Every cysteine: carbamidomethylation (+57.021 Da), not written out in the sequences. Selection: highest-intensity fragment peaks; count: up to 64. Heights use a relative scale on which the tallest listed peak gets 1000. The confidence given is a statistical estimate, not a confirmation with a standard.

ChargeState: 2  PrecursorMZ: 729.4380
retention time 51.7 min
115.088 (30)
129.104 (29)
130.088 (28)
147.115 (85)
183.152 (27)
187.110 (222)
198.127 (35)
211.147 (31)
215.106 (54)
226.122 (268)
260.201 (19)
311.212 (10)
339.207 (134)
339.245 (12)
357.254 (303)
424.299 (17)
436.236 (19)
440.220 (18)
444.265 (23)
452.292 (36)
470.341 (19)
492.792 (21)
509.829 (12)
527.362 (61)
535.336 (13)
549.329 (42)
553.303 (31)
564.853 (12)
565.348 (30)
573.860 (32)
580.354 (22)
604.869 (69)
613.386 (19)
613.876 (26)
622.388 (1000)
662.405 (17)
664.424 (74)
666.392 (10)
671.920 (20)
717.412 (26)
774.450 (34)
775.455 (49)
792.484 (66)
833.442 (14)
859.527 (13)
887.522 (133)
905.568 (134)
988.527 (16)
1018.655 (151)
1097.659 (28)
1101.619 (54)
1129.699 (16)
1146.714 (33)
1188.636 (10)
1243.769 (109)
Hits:
#1 DVPQLIQHGLPLK 99%
Elemental formula: C67H112N18O18
Error: +14.6 ppm
Bond coverage: 12 of 12
Neutral mass: 1456.861 Da
What each peak is: y1-18 = 129.104; y1-17 = 130.088; y1 = 147.115; internal LP-28 = 183.152; a2 = 187.110; internal PQ-28 = 198.127; internal LP = 211.147; b2 = 215.106; internal PQ = 226.122; y2 = 260.201; internal PQL = 339.207; y3-18 = 339.245; y3 = 357.254; internal IQHG = 436.236; b4 = 440.220; internal PQLI = 452.292; y4 = 470.341; y9^2 = 509.829; y5 = 527.362; b5 = 553.303; y10-17^2 = 565.348; y10^2 = 573.860; internal PQLIQ = 580.354; y11-17^2 = 613.876; y11^2 = 622.388; y6 = 664.424; b6 = 666.392; y12^2 = 671.920; internal PQLIQH = 717.412; y7-17 = 775.455; y7 = 792.484; y8 = 905.568; b9 = 988.527; y9 = 1018.655; b10 = 1101.619; y10 = 1146.714; y11 = 1243.769

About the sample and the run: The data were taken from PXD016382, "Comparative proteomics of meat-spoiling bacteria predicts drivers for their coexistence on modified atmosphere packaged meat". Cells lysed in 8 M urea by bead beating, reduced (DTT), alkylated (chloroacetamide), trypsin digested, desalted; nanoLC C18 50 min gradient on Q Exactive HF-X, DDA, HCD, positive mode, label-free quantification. The sample: material: bacterial cells; medium: meat simulation medium; time: exponential growth phase. enzyme=trypsin. The measurements used Q Exactive HF-X as the mass spectrometer and HCD for fragmentation.